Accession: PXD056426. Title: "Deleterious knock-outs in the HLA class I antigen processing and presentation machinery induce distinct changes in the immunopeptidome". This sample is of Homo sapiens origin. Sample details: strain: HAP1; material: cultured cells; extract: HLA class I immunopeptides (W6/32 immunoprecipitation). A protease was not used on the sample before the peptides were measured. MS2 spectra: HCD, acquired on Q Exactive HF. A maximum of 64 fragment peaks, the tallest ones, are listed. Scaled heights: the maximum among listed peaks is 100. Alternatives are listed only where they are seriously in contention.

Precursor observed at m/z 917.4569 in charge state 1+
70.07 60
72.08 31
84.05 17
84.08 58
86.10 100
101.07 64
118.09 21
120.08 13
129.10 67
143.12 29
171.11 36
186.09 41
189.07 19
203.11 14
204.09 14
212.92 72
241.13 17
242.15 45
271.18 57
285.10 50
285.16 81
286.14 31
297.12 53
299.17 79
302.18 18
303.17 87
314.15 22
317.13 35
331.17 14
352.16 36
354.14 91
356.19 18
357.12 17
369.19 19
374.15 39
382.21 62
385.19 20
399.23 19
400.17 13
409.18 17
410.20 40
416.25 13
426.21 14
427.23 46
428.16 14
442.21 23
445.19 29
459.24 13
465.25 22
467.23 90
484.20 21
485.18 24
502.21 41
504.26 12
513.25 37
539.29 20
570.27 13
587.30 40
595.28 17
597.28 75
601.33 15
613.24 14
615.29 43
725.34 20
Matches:
* GMQGAGIQGV | 99%
Formula: C37H64N12O13S
Share of listed intensity explained: 45%
Bond coverage: 7 of 9
Source protein: Cleavage stimulation factor subunit 2 tau variant (CSTF2T, Q9H0L4)
Peak assignments:
- 72.08: imm V
- 84.05: imm Q-NH3
- 86.10: imm L/I
- 101.07: imm Q
- 118.09: y1
- 186.09: internal-GAG
- 189.07: b2
- 242.15: internal-AGI
- 285.16: y3-H2O
- 299.17: internal-GIQ
- 303.17: y3
- 314.15: internal-QGAG
- 317.13: b3
- 356.19: internal-GIQG
- 374.15: b4
- 416.25: y4
- 428.16: b5-NH3
- 445.19: b5
- 484.20: b6-H2O
- 485.18: b6-NH3
- 502.21: b6
- 587.30: a7
- 597.28: b7-H2O
- 601.33: y7
- 615.29: b7
- 725.34: b8-H2O